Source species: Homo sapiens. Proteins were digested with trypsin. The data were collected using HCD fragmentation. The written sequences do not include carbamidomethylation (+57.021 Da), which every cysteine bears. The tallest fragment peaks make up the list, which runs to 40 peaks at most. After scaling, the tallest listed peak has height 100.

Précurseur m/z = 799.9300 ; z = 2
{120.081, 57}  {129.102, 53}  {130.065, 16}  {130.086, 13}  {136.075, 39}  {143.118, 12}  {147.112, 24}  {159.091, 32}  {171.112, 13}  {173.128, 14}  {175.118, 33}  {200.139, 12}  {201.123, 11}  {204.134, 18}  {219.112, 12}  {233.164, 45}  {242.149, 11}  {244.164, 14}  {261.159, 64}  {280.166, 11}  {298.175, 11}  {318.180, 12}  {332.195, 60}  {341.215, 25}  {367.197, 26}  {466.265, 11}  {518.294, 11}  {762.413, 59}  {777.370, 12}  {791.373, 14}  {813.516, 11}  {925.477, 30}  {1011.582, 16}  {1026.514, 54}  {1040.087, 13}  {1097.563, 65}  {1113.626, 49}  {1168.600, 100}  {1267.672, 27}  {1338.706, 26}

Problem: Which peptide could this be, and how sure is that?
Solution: IFAVAATYPYQ[+0.9840]VVR
Conf.: 99%

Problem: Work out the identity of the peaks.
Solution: y10 (1168.600) | b10 (1097.563) | b2 (261.159) | b3 (332.195) | y6 (762.413) | imm(F) (120.081) | y8 (1026.514) | a2 (233.164) | imm(Y) (136.075) | y1 (175.118) | y7 (925.477) | y11 (1267.672) | y12 (1338.706) | AV internal (171.112) | FA internal (219.112) | AV-CO internal (143.118) | FAV internal (318.180) | AVA internal (242.149)

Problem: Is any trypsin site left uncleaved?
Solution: None present.

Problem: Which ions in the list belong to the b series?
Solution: b2, b3 and b10.

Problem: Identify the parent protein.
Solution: Solute carrier family 25 member 32 (SLC25A32, Q9H2D1), residues 236 to 249.